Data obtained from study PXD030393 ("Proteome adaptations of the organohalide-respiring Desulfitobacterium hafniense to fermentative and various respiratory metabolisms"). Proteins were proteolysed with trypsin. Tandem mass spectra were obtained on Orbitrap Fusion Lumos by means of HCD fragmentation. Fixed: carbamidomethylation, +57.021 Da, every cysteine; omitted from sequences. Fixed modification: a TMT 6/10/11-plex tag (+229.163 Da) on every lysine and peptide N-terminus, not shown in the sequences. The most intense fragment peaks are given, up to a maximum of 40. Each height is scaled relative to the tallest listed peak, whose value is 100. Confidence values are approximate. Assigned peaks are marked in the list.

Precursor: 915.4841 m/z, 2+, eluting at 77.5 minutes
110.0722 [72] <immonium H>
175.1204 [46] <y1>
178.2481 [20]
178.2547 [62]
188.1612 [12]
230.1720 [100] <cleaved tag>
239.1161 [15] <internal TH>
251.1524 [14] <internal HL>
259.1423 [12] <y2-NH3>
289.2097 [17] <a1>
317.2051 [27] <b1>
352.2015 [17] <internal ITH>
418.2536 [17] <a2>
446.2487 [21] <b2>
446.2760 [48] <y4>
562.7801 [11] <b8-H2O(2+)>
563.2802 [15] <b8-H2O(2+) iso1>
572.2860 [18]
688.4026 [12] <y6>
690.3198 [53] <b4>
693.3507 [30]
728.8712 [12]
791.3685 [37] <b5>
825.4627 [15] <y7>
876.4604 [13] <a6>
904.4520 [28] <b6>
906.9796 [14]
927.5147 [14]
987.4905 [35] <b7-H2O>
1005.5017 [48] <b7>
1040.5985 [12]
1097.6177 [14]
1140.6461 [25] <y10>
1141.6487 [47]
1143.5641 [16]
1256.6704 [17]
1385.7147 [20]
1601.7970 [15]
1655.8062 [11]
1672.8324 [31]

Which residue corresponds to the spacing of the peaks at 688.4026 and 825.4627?
The match is histidine (H): gap 137.0601, residue mass 137.0589.

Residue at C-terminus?
R, that is, arginine.

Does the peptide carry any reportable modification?
None.

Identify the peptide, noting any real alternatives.
SEEDTITHLEAVTR - 99%